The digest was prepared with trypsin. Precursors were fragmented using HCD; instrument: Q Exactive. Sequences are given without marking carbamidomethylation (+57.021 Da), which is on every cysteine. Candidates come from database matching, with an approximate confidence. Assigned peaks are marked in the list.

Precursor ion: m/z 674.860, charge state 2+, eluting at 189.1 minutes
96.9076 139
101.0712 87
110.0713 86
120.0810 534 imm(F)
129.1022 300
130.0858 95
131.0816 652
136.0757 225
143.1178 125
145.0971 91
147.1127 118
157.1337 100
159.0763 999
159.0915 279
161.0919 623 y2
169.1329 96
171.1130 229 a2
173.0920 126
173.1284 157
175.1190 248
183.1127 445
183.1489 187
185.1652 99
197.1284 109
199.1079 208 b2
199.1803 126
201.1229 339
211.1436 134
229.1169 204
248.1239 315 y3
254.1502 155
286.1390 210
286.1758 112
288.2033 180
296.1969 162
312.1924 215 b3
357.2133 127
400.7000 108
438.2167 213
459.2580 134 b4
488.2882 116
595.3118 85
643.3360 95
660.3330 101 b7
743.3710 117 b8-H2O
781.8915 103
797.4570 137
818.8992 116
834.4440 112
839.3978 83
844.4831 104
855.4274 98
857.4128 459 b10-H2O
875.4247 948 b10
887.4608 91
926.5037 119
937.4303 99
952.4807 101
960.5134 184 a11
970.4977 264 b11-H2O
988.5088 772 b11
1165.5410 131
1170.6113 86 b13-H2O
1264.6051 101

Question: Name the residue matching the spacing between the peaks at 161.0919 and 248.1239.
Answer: The spacing comes out at 87.0320. That corresponds to serine (S), residue mass 87.0320.

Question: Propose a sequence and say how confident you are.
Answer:
  TPIFGGSTGGLLSAA, probability 0.99

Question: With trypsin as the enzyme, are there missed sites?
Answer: The peptide contains none.

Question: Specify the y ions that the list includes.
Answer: y2 and y3.

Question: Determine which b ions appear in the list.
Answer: b2, b3, b4, b7, b10 and b11.

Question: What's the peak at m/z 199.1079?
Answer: m/z 199.1079 is b2: the first 2 residues (TP), charge 1+.